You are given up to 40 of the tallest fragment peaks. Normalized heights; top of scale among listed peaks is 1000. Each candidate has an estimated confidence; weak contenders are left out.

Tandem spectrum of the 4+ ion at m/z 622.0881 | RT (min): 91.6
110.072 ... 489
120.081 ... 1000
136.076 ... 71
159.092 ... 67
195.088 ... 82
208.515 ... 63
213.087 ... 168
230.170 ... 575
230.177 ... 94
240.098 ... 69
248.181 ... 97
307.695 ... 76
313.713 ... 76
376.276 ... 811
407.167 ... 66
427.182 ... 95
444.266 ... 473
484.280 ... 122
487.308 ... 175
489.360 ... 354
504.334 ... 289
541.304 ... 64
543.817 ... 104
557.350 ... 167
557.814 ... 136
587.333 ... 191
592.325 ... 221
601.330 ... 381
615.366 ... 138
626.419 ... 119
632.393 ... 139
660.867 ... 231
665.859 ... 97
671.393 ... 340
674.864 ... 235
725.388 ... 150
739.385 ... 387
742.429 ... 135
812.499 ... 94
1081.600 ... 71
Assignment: [TMT6plex]-VDINAPDVDVHGPDWHLK[TMT6plex], 99%
Calculated mass: 2484.3167 Da | Precursor error: +2.6 ppm | Cleavages seen: 9 of 17 | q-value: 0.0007 | Protein match: Neuroblast differentiation-associated protein AHNAK (AHNAK, Q09666) | Residues: 3584-3601 | Taxon: Homo sapiens | Measured neutral mass: 2484.323 Da
Identified fragments: y1 376.276, y2 489.360, y3 626.419, y3^2+ 313.713, y4 812.499, y7 1081.600, y7^2+ 541.304, b2 444.266, b3 557.350, b4 671.393, b5 742.429, int HG 195.088, int PD 213.087, int HGPD 407.167, int PDVD 427.182, imm. H 110.072, imm. W 159.092, whole tag 230.170

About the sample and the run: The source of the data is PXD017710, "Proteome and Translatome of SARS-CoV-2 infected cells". Sample organism: Homo sapiens. Methanol/chloroform precipitation, urea lysis, LysC/trypsin digestion, C18 SepPak desalting, TMT labelling, pooling, high-pH reversed-phase fractionation (8 fractions); Q Exactive HF. Recorded for this sample: run type: fraction series; material: cells; fraction: 5. enzyme=trypsin. Fragmentation was carried out by HCD, with Q Exactive HF as the instrument.